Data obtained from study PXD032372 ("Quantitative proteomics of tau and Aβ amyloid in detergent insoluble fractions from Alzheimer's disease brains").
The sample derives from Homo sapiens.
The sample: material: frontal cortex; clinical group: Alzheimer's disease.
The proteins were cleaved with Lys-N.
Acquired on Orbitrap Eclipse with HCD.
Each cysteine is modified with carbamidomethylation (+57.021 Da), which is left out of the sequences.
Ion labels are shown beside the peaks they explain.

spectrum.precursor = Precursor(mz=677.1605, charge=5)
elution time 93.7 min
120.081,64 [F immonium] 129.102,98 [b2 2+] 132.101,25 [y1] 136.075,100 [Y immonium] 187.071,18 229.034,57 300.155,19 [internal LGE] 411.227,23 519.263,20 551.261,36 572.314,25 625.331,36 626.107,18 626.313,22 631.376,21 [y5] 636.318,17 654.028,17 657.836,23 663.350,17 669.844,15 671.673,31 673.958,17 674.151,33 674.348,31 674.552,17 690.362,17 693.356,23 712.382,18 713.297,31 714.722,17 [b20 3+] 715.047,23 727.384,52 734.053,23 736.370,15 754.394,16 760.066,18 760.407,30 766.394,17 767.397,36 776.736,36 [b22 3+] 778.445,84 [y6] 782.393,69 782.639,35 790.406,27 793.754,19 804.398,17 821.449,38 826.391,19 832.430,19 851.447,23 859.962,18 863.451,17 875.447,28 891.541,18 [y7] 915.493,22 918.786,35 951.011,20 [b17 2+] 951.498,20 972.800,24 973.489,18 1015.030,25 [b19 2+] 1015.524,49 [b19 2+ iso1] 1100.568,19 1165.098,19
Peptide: KKM[+15.9949]GDHLTNLHRLGGPEAGLGEYLFERLTL (90%)
Modified residues: oxidation on M3 | Elemental formula: C150H241N43O44S | Monoisotopic mass: 3380.7663 Da | Share of listed intensity explained: 31% | Bonds covered: 9 of 29 | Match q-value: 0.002 | Protein's organism: Homo sapiens | Order not fixed by the main ion series: M3-E17, A18-G19, G21-E22, E26-T29